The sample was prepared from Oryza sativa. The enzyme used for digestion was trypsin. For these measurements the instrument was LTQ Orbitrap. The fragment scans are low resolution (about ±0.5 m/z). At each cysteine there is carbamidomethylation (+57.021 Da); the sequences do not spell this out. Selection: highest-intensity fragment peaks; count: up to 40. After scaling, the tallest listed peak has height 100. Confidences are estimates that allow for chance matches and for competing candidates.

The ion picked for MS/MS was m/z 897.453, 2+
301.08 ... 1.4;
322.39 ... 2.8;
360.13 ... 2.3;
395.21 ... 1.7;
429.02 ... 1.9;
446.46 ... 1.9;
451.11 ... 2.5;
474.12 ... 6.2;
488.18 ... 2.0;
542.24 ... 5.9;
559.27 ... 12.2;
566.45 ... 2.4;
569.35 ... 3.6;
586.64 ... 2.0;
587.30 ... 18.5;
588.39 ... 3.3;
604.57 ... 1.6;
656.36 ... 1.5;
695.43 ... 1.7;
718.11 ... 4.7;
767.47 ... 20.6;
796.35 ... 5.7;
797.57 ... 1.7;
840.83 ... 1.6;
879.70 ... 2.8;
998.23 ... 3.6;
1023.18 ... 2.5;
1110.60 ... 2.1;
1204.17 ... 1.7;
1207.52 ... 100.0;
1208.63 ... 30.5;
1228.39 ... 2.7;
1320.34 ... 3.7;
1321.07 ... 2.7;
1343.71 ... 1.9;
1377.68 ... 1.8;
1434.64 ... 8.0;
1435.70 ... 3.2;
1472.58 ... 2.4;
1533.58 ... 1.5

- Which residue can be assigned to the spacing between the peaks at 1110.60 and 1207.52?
  Observed 96.92, residue mass 97.05, matched to proline (P).

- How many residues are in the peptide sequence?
  Peptide length = 16 residues.

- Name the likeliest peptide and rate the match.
  IFVGGLPSNLTEDEFR (prob. 99%)

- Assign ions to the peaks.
  b3 360.13; y3 451.11; b5 474.12; a6 559.27; b6-H2O 569.35; b6 587.30; b6 M+1 588.39; y13^2+ 718.11; y14^2+ 767.47; y6 796.35; y9 1110.60; y10 1207.52; y10 M+1 1208.63; b12 1228.39; b13 1343.71; y13 1434.64; y13 M+1 1435.70; b14 1472.58

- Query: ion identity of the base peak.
  The ion y10 gives the peak at m/z 1207.52; it corresponds to the last 10 residues (PSNLTEDEFR), charge 1+.

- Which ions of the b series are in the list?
  b3, b5, b6, b12, b13 and b14.